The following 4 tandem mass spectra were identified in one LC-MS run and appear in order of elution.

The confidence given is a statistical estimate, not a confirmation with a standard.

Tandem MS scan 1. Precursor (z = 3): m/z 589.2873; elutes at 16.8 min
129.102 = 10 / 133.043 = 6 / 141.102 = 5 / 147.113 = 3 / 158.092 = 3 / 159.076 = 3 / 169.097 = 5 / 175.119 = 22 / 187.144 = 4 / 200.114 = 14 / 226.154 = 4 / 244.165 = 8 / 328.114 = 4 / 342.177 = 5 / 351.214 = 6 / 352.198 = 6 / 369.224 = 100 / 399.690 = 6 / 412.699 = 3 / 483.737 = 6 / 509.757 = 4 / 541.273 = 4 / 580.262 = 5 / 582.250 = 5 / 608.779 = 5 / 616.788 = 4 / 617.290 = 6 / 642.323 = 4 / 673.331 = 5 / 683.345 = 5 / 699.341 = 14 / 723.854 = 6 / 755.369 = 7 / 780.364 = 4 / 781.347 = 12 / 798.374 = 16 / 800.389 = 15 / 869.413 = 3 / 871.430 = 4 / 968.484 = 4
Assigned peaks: 141.102 = internal PA-CO, 158.092 = y1-NH3, 159.076 = internal TG, 169.097 = internal PA, 175.119 = y1, 200.114 = b1, 226.154 = internal PK, 342.177 = b5++, 351.214 = y3-H2O, 352.198 = y3-NH3, 369.224 = y3, 399.690 = b6++, 483.737 = b8++, 541.273 = y5, 642.323 = y6, 683.345 = b5, 699.341 = y7, 780.364 = b6-H2O, 781.347 = b6-NH3, 798.374 = b6, 800.389 = y8, 871.430 = y9, 968.484 = y10
Candidates:
#1 [Carbamyl]-RPKEEDPATGTGDPPR, 99%
PTMs: carbamylation on the N-terminus
Backbone bonds with an ion: 10 of 15
Organism: Homo sapiens

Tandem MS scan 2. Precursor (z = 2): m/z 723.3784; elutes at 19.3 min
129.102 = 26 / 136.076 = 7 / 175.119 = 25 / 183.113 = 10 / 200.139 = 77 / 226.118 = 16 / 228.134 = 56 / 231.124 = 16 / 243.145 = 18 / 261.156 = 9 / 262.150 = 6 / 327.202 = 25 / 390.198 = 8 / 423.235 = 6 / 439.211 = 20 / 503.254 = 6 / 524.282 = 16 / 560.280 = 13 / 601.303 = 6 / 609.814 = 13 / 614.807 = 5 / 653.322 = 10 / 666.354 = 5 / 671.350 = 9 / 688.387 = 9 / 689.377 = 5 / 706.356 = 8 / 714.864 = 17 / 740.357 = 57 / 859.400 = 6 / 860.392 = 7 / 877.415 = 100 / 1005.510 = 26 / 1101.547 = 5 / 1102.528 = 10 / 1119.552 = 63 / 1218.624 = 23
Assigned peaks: 175.119 = y1, 200.139 = a2, 228.134 = b2, 243.145 = internal NK, 327.202 = b3, 423.235 = y3, 439.211 = y7++, 503.254 = y8++, 524.282 = y4, 560.280 = y9++, 601.303 = y10-NH3++, 609.814 = y10++, 653.322 = y5, 666.354 = y11++, 688.387 = b6-H2O, 689.377 = b6-NH3, 714.864 = p-NH3++, 740.357 = y6, 859.400 = y7-H2O, 860.392 = y7-NH3, 877.415 = y7, 1005.510 = y8, 1101.547 = y9-H2O, 1102.528 = y9-NH3, 1119.552 = y9, 1218.624 = y10
Candidates:
#1 NLVNKHSETFTR, 99%
PTMs: none
Backbone bonds with an ion: 10 of 11
Organism: Homo sapiens

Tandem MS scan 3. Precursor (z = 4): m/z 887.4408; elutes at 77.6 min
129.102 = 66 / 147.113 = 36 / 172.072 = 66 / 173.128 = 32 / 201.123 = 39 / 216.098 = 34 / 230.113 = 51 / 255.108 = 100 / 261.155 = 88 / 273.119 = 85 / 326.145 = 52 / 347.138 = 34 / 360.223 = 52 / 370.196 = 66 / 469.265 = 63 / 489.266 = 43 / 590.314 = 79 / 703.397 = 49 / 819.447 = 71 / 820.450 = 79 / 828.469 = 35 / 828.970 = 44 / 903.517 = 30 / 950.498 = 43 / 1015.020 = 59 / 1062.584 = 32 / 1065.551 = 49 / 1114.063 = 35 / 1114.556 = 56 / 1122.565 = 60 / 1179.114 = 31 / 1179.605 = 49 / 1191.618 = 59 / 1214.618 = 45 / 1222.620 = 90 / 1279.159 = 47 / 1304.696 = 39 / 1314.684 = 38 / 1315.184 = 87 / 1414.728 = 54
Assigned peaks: 129.102 = y1-H2O, 147.113 = y1, 172.072 = b2, 173.128 = internal LS-CO, 201.123 = internal LS, 216.098 = internal NT, 230.113 = internal TQ, 255.108 = b3-H2O, 261.155 = y2, 273.119 = b3, 326.145 = b4-H2O, 347.138 = internal QM[Oxidation]A, 360.223 = y3, 469.265 = y12+++, 489.266 = y4, 590.314 = y5, 703.397 = y6, 828.469 = y14++, 828.970 = y14++ 13C, 903.517 = y8, 950.498 = y16++, 1015.020 = y17++, 1065.551 = y18++, 1122.565 = y19++, 1179.114 = y20++, 1179.605 = y20++ 13C, 1222.620 = y21++, 1279.159 = y22++, 1314.684 = y23++, 1315.184 = y23++ 13C
Candidates:
#1 GNTATQM[Oxidation]AQALSLNTEEDIHRAFQSLLTEVNK, 99%
PTMs: oxidation on M7
Backbone bonds with an ion: 19 of 31
Organism: Homo sapiens

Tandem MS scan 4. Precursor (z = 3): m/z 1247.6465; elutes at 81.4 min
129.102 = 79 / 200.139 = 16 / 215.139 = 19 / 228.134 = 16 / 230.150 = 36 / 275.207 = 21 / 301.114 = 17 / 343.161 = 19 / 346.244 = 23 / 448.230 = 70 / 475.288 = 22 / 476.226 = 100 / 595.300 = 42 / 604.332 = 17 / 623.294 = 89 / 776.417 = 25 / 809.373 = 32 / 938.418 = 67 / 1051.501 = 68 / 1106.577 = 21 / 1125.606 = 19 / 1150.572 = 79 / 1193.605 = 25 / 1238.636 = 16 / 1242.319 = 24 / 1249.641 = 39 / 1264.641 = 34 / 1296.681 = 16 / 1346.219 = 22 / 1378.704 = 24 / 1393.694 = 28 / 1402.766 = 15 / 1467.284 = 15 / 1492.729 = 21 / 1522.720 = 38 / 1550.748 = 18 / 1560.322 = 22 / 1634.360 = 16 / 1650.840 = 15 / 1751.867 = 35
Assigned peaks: 129.102 = y1-H2O, 200.139 = internal AK, 215.139 = internal IT, 228.134 = internal LN, 230.150 = internal TK, 275.207 = y2, 301.114 = internal QDG, 343.161 = internal VQD, 346.244 = y3, 448.230 = a4, 475.288 = y4, 476.226 = b4, 595.300 = a5, 604.332 = y5, 623.294 = b5, 776.417 = y7, 809.373 = b6, 938.418 = b7, 1051.501 = b8, 1106.577 = y11, 1150.572 = b9, 1193.605 = y12, 1249.641 = b10, 1264.641 = y13, 1393.694 = y14, 1492.729 = b12, 1522.720 = y15, 1751.867 = y17
Candidates:
#1 [Gln->pyro-Glu]-QLNHFWEIVVQDGITLITKEEASGSSVTAEEAKK, 90%
PTMs: cyclisation to pyroglutamate on the N-terminus
Backbone bonds with an ion: 19 of 33
Organism: Homo sapiens

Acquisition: This one is from Homo sapiens. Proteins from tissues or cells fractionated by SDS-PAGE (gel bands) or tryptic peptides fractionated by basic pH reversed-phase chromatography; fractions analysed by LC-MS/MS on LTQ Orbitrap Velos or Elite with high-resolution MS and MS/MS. The sample: clinical group: histologically normal; time: fetal; material: ovary; extract: basic reversed-phase peptide fractionation; method: basic reversed-phase fractionation, LTQ Orbitrap Elite; fraction: 02. Protease for the digest: trypsin. Fragmentation was carried out by HCD.